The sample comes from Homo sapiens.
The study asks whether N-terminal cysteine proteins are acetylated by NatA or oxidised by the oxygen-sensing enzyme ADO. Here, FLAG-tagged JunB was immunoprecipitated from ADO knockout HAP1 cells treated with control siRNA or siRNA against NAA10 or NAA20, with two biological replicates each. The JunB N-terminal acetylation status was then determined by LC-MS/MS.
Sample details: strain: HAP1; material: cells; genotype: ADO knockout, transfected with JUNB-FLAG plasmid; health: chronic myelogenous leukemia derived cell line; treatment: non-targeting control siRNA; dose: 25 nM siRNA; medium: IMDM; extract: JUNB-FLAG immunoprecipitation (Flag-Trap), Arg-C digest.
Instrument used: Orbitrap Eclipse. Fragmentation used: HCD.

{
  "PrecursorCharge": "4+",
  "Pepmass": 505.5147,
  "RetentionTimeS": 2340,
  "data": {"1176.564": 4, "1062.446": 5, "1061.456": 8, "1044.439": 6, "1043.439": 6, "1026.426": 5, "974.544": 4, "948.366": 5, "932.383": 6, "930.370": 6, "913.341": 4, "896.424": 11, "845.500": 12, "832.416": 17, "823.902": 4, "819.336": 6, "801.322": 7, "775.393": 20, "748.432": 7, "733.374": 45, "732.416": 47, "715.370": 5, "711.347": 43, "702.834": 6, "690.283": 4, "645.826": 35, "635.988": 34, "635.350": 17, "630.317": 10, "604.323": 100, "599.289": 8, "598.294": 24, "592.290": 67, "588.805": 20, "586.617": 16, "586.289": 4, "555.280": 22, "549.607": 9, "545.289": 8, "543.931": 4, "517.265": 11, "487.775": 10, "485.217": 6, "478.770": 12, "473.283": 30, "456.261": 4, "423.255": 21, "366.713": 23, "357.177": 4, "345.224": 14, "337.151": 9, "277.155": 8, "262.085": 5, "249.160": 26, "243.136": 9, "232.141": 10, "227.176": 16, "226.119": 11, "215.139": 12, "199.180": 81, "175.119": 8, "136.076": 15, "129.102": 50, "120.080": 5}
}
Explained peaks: 604.323 [y5] | 199.180 [a2] | 732.416 [y6] | 711.347 [y12(2+)] | 645.826 [y11(2+)] | 635.988 [y16(3+)] | 473.283 [y4] | 598.294 [y15(3+)] | 366.713 [y6(2+)] | 555.280 [y14(3+)] | 423.255 [y7(2+)] | 775.393 [y13(2+)] | 588.805 [y10(2+)] | 832.416 [y14(2+)] | 227.176 [b2] | 345.224 [y3] | 845.500 [y7] | 478.770 [y8-H2O(2+)] | 517.265 [y13(3+)] | 232.141 [y2] | 487.775 [y8(2+)] | 545.289 [y9(2+)] | 175.119 [y1] | 702.834 [y12-NH3(2+)] | 974.544 [y8] | 823.902 [y14-NH3(2+)] | 357.177 [int. LEN] | 456.261 [y4-NH3]
Putative peptide: LLENKMNSDEIKMQLGR
Assignment confidence: 99%
Other contenders: none found
Modified residues: none
Molecular formula: C84H147N25O28S2
Precursor mass error: +0.4 ppm
Matched intensity: 60%
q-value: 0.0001
Residues the ladder does not order: none